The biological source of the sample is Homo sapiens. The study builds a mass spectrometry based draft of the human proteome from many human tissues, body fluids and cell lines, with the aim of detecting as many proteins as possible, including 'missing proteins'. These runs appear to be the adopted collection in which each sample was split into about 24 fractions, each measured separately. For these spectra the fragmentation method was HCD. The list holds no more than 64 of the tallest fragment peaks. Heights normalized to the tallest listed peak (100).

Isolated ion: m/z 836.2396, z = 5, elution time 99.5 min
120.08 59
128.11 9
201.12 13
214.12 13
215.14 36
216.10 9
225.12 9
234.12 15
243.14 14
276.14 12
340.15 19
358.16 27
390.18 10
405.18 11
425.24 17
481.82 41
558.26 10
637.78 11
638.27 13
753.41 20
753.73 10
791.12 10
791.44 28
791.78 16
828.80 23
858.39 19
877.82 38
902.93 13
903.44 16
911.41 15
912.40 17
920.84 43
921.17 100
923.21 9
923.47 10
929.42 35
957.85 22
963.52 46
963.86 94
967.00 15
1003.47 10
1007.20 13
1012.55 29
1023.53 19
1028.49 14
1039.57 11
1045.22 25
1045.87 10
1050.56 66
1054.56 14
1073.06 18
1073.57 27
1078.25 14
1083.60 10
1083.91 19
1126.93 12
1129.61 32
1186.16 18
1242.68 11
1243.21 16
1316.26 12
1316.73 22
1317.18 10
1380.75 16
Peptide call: ELDINTDGAVNFQEFLILVIKMGVAAHKKSHEESHKE
Confidence: 90%
Chemical formula: C185H294N50O58S
Intensity explained: 68%
Backbone bonds with an ion: 16 of 36
Source protein: Protein S100-A8 (S100A8, P05109)
Taxon: Homo sapiens
Order taken from the database: E1-L2, I4-G8, M22-E37
Ions assigned:
m/z 120.08: imm. F
m/z 214.12: int VN
m/z 215.14: a2
m/z 216.10: int NT
m/z 225.12: b2-H2O
m/z 243.14: b2
m/z 340.15: b3-H2O
m/z 358.16: b3
m/z 390.18: int NFQ
m/z 405.18: int FQE
m/z 753.41: y20+++
m/z 791.12: y21+++
m/z 828.80: y22+++
m/z 858.39: b8
m/z 877.82: y23+++
m/z 902.93: y16++
m/z 911.41: b9-H2O
m/z 912.40: b9-NH3
m/z 920.84: y24+++
m/z 921.17: y24+++ isotope
m/z 929.42: b9
m/z 963.52: y25+++
m/z 963.86: y25+++ isotope
m/z 967.00: y17++
m/z 1012.55: y26+++
m/z 1023.53: y18++
m/z 1028.49: b10
m/z 1050.56: y27+++
m/z 1073.06: y19++
m/z 1073.57: y19++ isotope
m/z 1083.60: y28+++
m/z 1129.61: y20++
m/z 1186.16: y21++
m/z 1242.68: y22++
m/z 1380.75: y24++